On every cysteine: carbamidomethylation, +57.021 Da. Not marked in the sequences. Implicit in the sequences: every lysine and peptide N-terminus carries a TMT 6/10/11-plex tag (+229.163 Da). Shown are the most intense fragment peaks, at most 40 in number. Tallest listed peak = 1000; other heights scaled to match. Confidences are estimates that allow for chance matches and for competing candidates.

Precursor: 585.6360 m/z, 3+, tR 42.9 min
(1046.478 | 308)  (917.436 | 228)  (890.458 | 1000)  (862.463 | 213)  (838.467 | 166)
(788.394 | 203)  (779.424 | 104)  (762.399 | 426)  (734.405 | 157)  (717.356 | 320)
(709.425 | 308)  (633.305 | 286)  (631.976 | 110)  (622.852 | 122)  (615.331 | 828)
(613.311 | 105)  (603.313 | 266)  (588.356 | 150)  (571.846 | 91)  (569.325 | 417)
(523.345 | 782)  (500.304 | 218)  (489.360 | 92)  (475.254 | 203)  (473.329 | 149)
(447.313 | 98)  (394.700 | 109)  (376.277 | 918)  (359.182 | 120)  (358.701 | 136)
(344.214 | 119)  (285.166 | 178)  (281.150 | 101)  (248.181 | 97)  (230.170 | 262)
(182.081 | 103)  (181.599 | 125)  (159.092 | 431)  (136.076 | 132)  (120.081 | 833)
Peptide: NMQNAEEWFK
Confidence in the match: 0.99
Lower-ranked matches: none
Modified residues: only the fixed ones
Precursor mass error: -0.1 ppm
Matched intensity: 49%
Cleavages seen: 9 of 9
From protein: Neurofilament light polypeptide (Nefl, P19527)
Position in protein: 273-282
Organism: Rattus norvegicus
Neutral mass: 1753.886 Da
Order not shown by the fragments: none
Fragment annotation:
(1046.478 | 308)(b7)  (917.436 | 228)(b6)  (890.458 | 1000)(n/a)  (862.463 | 213)(n/a)  (838.467 | 166)(y4)
(788.394 | 203)(b5)  (779.424 | 104)(n/a)  (762.399 | 426)(n/a)  (734.405 | 157)(n/a)  (717.356 | 320)(b4)
(709.425 | 308)(y3)  (633.305 | 286)(n/a)  (631.976 | 110)(n/a)  (622.852 | 122)(n/a)  (615.331 | 828)(n/a)
(613.311 | 105)(n/a)  (603.313 | 266)(b3)  (588.356 | 150)(n/a)  (571.846 | 91)(n/a)  (569.325 | 417)(n/a)
(523.345 | 782)(y2)  (500.304 | 218)(n/a)  (489.360 | 92)(n/a)  (475.254 | 203)(b2)  (473.329 | 149)(n/a)
(447.313 | 98)(n/a)  (394.700 | 109)(n/a)  (376.277 | 918)(y1)  (359.182 | 120)(n/a)  (358.701 | 136)(n/a)
(344.214 | 119)(b1)  (285.166 | 178)(n/a)  (281.150 | 101)(n/a)  (248.181 | 97)(n/a)  (230.170 | 262)(cleaved tag)
(182.081 | 103)(n/a)  (181.599 | 125)(n/a)  (159.092 | 431)(immonium W)  (136.076 | 132)(n/a)  (120.081 | 833)(immonium F)

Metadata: Origin (species): Rattus norvegicus. Sample conditions: material: whole brain. The proteins underwent trypsin digestion. Mass spectrometer Orbitrap Fusion, fragmentation HCD.